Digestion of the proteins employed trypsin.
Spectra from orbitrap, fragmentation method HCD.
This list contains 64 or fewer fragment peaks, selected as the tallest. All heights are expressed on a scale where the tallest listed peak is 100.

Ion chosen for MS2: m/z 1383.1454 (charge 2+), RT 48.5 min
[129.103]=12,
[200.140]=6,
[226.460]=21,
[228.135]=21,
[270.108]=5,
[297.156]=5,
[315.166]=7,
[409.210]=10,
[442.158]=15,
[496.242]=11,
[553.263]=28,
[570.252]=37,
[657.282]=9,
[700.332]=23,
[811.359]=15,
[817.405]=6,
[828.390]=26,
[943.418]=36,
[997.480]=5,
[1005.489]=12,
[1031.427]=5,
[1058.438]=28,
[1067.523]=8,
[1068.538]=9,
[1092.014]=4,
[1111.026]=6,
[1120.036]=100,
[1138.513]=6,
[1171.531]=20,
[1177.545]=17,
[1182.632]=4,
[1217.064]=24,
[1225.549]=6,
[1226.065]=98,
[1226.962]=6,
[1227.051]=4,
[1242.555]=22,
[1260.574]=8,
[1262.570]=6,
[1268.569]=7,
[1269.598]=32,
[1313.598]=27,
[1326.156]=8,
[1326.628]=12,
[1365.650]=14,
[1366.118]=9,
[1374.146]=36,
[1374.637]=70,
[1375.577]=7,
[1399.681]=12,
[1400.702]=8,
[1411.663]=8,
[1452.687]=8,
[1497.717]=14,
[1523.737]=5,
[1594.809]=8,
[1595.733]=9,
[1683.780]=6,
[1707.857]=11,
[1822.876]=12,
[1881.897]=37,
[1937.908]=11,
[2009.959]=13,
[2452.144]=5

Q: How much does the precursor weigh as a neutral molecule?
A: Evaluating 2 × (m/z − 1.00728) gives 2764.276 Da.

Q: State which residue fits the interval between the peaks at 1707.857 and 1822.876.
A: Here the gap is 115.019, a match for aspartate (D) with its residue mass of 115.027.

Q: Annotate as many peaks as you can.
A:
y_3	409.21
y_4	496.24
y_5	553.26
y_6	700.33
y_7	828.39
y_8	943.42
y_9	1058.44
y_10	1171.53
y_11	1242.56
y_12	1313.60
y_14	1497.72
y_16	1683.78
y_18	1881.90
y_19	2009.96
y_19^2+	1005.49
y_22^2+	1120.04
y_23^2+	1177.55
y_24^2+	1226.07
y_25^2+	1269.60
b_2	228.14
b_3	315.17
b_13	1268.57
b_15	1452.69
b_16	1523.74
b_18	1707.86
b_19	1822.88
b_20	1937.91
y_1-H2O	129.10
y_7-NH3	811.36
y_11-NH3	1225.55
y_22-H2O^2+	1111.03
y_24-H2O^2+	1217.06
y_25-H2O^2+	1260.57
b_3-H2O	297.16
a_2	200.14
parent-H2O^2+	1374.15
parent-NH3^2+	1374.64
int. PN[Deamidated]G	270.11
int. PN[Deamidated]GGD	442.16
int. PN[Deamidated]GGDK	570.25

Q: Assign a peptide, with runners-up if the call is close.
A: NLSPN[Deamidated]GGDKPTGELAAAIDDQFGSFDK
Probability: 0.95

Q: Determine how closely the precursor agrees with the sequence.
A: With a calculated m/z of 1383.1487, the error comes to -2.4 ppm.

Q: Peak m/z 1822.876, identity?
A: The peak at m/z 1822.876 is assigned to b_19, which represents the first 19 residues (NLSPNGGDKPTGELAAAID), charge 1+.

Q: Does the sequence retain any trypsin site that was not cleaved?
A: Missed sites: 0.